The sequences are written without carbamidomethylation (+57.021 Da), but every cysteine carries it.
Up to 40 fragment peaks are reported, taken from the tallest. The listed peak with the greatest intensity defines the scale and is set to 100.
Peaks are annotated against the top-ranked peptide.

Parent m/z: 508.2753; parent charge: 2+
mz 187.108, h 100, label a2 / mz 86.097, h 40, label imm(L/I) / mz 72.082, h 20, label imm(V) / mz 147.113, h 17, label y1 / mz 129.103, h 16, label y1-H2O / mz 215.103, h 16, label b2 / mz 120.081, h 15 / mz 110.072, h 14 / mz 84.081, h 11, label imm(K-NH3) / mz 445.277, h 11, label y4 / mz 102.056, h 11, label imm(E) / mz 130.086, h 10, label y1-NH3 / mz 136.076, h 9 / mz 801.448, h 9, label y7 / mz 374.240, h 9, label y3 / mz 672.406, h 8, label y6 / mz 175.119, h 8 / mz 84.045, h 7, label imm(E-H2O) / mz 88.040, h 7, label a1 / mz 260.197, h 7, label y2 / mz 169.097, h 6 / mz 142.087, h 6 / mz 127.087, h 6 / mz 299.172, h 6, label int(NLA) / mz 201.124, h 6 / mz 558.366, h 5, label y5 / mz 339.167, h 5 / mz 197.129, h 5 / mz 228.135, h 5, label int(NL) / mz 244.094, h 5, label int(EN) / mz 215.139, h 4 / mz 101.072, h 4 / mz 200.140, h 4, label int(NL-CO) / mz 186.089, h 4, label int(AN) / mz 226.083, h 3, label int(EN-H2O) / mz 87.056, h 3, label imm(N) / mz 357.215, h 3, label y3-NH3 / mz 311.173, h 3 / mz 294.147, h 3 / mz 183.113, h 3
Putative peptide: DVENLANIK (confidence 0.99)
Modified residues: none | Calculated mass: 1014.5346 Da | Error: +1.4 ppm | Explained intensity: 78% | Bond coverage: 7 of 8 | Source protein: Low-density lipoprotein receptor-related protein (lrp-1, Q04833) | Residues: 2063-2071 | Neutral mass: 1014.536 Da | Order not fixed by the main ion series: D1-V2

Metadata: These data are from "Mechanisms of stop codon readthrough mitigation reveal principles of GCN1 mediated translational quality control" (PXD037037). Species in the dataset: Caenorhabditis elegans and Homo sapiens. The peptides result from digestion with trypsin. The instrument in this experiment was Q Exactive HF; ions were fragmented by HCD.